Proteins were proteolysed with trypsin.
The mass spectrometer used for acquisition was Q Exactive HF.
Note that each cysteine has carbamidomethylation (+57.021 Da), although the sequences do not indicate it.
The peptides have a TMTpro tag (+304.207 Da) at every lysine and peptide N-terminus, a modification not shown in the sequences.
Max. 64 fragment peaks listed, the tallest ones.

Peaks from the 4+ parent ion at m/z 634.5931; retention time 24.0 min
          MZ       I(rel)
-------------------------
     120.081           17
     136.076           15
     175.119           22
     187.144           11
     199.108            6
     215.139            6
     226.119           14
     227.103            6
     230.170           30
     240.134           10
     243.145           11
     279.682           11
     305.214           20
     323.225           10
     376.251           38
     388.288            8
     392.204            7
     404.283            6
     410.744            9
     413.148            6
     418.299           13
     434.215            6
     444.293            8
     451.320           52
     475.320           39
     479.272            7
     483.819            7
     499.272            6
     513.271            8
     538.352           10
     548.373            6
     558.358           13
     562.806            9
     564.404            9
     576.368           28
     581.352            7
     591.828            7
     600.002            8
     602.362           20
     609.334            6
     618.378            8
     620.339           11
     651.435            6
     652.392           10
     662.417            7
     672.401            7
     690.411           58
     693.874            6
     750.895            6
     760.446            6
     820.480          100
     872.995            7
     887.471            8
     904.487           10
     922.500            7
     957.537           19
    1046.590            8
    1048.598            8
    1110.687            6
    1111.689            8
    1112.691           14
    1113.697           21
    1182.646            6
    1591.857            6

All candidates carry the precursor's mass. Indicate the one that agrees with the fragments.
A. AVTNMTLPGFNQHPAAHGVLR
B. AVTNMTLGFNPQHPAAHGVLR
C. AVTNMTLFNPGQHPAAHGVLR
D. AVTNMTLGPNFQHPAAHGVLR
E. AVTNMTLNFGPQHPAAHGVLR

Option E, AVTNMTLNFGPQHPAAHGVLR. The counts of b and y ions that match are 14 for A, 16 for B, 16 for C, 14 for D and 18 for E.

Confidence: 0.99
Fragment assignments: {"175.119": "y1", "444.293": "y4", "581.352": "y5", "652.392": "y6", "820.480": "y8", "410.744": "y8²⁺", "957.537": "y9", "479.272": "y9²⁺", "1182.646": "y11", "591.828": "y11²⁺", "620.339": "y12²⁺", "693.874": "y13²⁺", "750.895": "y14²⁺", "376.251": "b1", "475.320": "b2", "576.368": "b3", "690.411": "b4", "922.500": "b6", "558.358": "b3-H2O", "672.401": "b4-H2O", "904.487": "b6-H2O", "548.373": "a3", "662.417": "a4", "187.144": "int. TL-CO", "215.139": "int. TL", "226.119": "int. PQ", "240.134": "int. PAA", "434.215": "int. QHPA", "120.081": "Imm-F", "305.214": "cleaved tag"}